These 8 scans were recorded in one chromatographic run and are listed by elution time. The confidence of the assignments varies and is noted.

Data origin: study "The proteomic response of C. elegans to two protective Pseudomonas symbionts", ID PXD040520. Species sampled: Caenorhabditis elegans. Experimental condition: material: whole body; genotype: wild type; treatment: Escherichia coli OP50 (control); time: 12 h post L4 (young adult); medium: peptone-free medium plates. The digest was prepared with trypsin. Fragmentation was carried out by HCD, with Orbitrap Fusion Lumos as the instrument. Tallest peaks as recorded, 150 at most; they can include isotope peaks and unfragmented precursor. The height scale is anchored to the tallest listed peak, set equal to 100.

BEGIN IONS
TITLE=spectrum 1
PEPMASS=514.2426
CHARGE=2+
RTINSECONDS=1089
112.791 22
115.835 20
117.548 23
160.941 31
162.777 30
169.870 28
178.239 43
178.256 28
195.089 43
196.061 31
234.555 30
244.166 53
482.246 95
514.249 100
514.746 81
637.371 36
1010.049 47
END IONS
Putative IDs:
#1 HGHM(ox)GFTPK - 50%
#2 other - 50%
Peaks accounted for: {"195.089": "b2", "244.166": "y2", "482.246": "p-CH4SO++"}

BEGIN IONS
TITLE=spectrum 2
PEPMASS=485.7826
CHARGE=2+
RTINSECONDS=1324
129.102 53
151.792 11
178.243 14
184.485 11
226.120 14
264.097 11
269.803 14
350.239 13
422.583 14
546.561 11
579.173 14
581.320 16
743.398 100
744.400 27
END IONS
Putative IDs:
#1 KVEIQEPK - 55%
#2 other - 45%
Peaks accounted for: {"129.102": "y1-H2O", "581.320": "b5-NH3", "743.398": "y6", "744.400": "y6 isotope"}

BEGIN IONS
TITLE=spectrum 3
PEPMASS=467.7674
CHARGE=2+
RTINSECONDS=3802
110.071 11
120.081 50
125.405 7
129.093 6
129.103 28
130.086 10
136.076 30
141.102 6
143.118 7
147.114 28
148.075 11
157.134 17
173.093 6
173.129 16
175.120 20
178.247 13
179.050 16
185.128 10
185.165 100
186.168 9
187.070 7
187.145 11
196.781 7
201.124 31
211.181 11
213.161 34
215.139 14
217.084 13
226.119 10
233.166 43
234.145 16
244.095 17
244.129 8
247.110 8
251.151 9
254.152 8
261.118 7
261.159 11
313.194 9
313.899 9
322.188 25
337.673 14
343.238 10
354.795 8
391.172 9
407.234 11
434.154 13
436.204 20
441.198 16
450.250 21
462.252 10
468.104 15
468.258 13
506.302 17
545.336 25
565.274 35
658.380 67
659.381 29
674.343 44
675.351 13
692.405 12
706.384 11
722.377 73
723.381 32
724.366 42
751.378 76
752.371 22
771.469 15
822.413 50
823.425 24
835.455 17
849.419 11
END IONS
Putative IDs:
#1 VLSEVM(ox)LK - 75%
#2 other - 25%
Peaks accounted for: {"129.103": "y1-H2O", "130.086": "y1-NH3", "147.114": "y1", "185.165": "a2", "186.168": "a2 isotope", "213.161": "b2", "343.238": "y3-CH4SO", "407.234": "y3", "506.302": "y4", "658.380": "y6-CH4SO", "659.381": "y6-CH4SO isotope", "722.377": "y6", "723.381": "y6 isotope", "771.469": "y7-CH4SO", "835.455": "y7"}

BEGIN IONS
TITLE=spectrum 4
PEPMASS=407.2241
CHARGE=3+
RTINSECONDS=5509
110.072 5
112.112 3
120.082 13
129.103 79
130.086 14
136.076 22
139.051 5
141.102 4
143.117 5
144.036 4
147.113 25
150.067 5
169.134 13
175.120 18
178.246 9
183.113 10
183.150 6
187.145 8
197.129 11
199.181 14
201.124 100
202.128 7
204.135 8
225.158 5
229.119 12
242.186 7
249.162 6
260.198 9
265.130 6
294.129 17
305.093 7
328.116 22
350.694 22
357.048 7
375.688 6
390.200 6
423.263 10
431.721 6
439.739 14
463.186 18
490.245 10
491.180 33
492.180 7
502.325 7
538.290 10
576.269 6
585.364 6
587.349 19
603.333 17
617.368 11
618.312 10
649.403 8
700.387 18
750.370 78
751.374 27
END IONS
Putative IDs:
#1 DLIKPDDYIK - 99%
Peaks accounted for: {"129.103": "y1-H2O", "130.086": "y1-NH3", "136.076": "immonium Y", "147.113": "y1", "201.124": "a2", "202.128": "a2 isotope", "229.119": "b2", "242.186": "y2-H2O", "260.198": "y2", "328.116": "internal-PDD", "375.688": "y6++", "390.200": "b7-H2O++", "423.263": "y3", "439.739": "y7++", "491.180": "internal-PDDY", "492.180": "internal-PDDY isotope", "538.290": "y4", "750.370": "y6", "751.374": "y6 isotope"}

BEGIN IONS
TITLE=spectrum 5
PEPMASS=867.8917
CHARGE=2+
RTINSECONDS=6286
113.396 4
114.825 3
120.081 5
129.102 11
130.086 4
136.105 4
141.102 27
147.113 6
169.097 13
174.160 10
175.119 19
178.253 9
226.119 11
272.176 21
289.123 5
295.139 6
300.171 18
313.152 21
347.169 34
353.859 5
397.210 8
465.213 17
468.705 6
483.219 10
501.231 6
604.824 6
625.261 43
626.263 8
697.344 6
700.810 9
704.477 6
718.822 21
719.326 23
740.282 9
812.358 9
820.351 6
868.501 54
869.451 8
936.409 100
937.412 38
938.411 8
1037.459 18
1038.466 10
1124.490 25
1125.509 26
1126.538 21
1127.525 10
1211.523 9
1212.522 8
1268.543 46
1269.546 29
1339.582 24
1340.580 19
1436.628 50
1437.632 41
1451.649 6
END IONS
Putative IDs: unknown

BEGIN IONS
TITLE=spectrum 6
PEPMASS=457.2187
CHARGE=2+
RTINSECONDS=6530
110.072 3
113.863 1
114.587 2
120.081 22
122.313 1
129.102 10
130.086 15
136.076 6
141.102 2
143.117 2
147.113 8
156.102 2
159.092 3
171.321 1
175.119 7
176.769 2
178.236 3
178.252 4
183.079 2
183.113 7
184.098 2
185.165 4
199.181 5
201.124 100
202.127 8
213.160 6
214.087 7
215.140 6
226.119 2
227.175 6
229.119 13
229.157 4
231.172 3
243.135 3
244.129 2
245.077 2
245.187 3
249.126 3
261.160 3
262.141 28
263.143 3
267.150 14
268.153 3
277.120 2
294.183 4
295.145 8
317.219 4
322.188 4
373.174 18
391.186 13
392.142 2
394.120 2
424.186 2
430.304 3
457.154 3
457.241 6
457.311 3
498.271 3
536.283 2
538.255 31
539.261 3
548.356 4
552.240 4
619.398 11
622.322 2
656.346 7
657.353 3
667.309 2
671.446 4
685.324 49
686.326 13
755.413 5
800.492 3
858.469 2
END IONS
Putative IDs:
#1 VEFEFDK - 30%
#2 other - 70%
Peaks accounted for: {"120.081": "immonium F", "129.102": "y1-H2O", "130.086": "y1-NH3", "147.113": "y1", "201.124": "a2", "202.127": "a2 isotope", "229.119": "b2", "244.129": "y2-H2O", "249.126": "internal-EF-CO", "262.141": "y2", "263.143": "y2 isotope", "277.120": "internal-EF", "424.186": "internal-FEF", "538.255": "y4", "539.261": "y4 isotope", "667.309": "y5-H2O", "685.324": "y5", "686.326": "y5 isotope"}

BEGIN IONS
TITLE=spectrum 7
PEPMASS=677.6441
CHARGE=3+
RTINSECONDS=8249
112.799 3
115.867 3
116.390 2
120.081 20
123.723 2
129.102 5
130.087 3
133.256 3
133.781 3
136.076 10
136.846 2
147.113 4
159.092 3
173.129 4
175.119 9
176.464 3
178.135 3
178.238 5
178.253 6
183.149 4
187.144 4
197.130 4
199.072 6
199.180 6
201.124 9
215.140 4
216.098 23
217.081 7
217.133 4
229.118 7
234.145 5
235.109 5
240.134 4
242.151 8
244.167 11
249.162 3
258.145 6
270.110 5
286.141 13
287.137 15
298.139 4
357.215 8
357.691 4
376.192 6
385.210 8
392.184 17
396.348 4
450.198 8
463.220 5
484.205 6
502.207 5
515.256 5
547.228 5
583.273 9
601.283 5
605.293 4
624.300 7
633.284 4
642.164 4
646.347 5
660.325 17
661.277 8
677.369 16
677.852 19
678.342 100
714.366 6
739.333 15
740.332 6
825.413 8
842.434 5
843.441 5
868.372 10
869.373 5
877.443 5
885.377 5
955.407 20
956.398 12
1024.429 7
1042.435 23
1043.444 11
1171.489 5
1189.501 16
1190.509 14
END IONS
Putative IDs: no confident match

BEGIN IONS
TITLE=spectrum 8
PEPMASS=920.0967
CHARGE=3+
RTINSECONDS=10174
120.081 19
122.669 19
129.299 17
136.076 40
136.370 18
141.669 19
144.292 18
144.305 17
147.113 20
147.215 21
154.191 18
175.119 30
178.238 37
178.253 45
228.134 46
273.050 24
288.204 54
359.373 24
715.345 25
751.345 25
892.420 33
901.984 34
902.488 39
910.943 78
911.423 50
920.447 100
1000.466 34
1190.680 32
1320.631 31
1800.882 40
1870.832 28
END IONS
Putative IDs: no reliable match